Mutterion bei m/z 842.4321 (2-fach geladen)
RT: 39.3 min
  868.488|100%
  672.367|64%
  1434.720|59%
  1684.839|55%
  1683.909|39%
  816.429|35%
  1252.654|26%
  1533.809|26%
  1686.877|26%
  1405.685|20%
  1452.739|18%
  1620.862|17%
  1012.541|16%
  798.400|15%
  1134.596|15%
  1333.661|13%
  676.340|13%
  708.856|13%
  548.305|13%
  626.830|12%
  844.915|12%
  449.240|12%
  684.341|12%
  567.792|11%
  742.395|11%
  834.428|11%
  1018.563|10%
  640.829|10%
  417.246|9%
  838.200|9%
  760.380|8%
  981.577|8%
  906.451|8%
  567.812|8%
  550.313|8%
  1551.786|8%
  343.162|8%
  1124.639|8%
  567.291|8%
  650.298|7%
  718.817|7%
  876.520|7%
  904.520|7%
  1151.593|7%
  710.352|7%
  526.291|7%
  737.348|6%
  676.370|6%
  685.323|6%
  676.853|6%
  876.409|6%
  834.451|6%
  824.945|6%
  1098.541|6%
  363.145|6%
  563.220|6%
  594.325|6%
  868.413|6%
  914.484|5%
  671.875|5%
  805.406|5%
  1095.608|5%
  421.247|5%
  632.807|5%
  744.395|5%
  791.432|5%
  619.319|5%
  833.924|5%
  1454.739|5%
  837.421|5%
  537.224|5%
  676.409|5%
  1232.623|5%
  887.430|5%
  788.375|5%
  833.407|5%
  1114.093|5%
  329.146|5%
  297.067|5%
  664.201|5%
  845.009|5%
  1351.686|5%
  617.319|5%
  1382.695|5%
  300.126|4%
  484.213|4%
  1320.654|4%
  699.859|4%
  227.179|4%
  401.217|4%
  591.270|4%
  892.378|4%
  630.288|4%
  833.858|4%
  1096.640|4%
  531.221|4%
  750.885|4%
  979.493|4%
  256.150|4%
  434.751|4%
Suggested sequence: TTVFVKDLNDFATVN - 99%
Elemental formula: C76H118N18O25 | Precursor mass error: -1.1 ppm | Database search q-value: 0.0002 | Protein match: 2-iminobutanoate/2-iminopropanoate deaminase (ridA, P0AF93) | Location: 74-88 | Neutral mass: 1682.850 Da | Termini: one end was not made by the enzyme | Order not shown by the fragments: T1-V3
Interpreted peaks: b13-H2O = 1434.72, b14-H2O = 1533.81, b13 = 1452.74, b12-H2O = 1333.66, b12++ = 676.34, b5 = 548.31, b4 = 449.24, b9 = 1018.56, b11++ = 640.83, b14 = 1551.79, internal DLN = 343.16, b10++ = 567.29, a8 = 876.52, b8 = 904.52, y8-NH3 = 876.41, a4 = 421.25, b7 = 791.43, parent-NH3++ = 833.92, b6 = 676.41, b12 = 1351.69, y12 = 1382.70

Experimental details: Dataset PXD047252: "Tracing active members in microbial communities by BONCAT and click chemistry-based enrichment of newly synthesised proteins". The study covers Saccharomyces cerevisiae and Escherichia coli str. K-12 substr. W3110. Recorded for this sample: extract: newly synthesised protein eluate (amino acid-blocked streptavidin beads). Proteins were cut into peptides with trypsin. Recorded on Bruker Daltonics timsTOF series.